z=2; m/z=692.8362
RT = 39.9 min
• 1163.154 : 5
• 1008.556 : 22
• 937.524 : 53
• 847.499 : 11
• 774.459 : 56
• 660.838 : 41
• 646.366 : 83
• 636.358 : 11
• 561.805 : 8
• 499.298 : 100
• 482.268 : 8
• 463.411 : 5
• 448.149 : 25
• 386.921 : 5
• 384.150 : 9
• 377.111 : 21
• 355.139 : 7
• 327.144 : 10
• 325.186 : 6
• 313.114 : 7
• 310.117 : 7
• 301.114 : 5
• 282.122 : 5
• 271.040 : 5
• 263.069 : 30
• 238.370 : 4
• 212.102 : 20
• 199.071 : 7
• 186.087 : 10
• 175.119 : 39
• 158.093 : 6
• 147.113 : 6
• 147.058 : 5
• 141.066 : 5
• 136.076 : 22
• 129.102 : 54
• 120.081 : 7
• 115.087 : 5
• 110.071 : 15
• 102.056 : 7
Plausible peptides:
* M(ox)DNAYKFPNLR (0.99)
Modifications: oxidation on M1
Explained intensity: 77%
Backbone bonds with an ion: 7 of 10
Protein: Aldehyde oxidase (AOX1, Q06278)
Fragment ions:
  175.119 y1 +R
  499.298 y4 +PNL
  646.366 y5 +F
  774.459 y6 +K
  937.524 y7 +Y
  1008.556 y8 +A
  561.805 y9++ +N
  263.069 b2 +M(ox)D
  377.111 b3 +N
  448.149 b4 +A
  158.093 y1-NH3
  482.268 y4-NH3
  199.071 b2-CH4SO
  313.114 b3-CH4SO
  384.150 b4-CH4SO
  660.838 p-CH4SO++
  186.087 int NA
  212.102 int PN
  301.114 int DNA
  325.186 int PNL
  120.081 imm(F)
  136.076 imm(Y)

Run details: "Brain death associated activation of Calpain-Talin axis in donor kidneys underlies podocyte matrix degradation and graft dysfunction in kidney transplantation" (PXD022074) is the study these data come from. Taxon: Homo sapiens. Conditions of this sample: run type: fraction series; material: kidney cortex biopsy, pooled; fraction: gel slice 06. The protein sample was treated with trypsin for digestion. These spectra were measured on Q Exactive HF.